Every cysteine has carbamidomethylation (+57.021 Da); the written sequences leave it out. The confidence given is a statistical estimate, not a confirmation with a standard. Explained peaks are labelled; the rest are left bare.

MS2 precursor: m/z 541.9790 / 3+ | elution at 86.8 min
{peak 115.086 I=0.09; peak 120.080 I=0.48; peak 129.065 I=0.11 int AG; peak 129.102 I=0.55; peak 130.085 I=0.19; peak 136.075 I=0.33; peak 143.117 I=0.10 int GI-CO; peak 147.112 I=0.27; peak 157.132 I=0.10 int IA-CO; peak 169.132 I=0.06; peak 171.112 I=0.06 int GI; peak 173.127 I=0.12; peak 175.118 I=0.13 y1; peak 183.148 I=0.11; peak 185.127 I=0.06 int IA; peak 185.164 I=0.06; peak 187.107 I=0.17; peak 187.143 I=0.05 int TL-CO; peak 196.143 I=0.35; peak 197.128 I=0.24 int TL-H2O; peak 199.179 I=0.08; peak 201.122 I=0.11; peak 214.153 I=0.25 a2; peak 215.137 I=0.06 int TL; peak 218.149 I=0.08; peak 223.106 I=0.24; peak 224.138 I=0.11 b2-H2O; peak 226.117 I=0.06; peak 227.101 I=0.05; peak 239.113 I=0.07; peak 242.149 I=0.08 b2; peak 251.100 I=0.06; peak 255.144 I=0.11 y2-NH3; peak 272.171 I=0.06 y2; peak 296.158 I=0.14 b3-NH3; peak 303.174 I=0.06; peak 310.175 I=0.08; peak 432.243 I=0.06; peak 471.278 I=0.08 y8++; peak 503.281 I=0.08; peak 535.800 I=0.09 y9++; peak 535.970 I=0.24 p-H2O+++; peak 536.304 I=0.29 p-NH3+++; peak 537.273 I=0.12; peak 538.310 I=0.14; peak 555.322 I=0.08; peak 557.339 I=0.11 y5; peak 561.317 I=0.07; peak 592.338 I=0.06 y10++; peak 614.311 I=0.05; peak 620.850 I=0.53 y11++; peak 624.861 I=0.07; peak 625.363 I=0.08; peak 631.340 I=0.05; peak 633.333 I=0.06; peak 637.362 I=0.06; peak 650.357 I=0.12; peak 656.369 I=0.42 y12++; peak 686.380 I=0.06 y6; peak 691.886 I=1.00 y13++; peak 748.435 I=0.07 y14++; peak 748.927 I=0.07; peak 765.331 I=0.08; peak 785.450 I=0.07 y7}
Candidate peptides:
1. QIAAGIERVEATLPR, 99%
Formula: C70H122N22O22
Theoretical neutral mass: 1622.9104 Da
Mass error: +2.9 ppm
Matched intensity: 49%
Precursor neutral mass: 1622.915 Da
Order not fixed by the main ion series: A11-L13

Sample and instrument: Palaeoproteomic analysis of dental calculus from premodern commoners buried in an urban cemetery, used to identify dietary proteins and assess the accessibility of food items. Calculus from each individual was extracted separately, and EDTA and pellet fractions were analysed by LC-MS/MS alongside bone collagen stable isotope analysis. Conditions of this sample: organism: Homo sapiens; material: dental calculus (archaeological). Proteolysis: trypsin. Recorded with HCD fragmentation (instrument: Q Exactive Plus).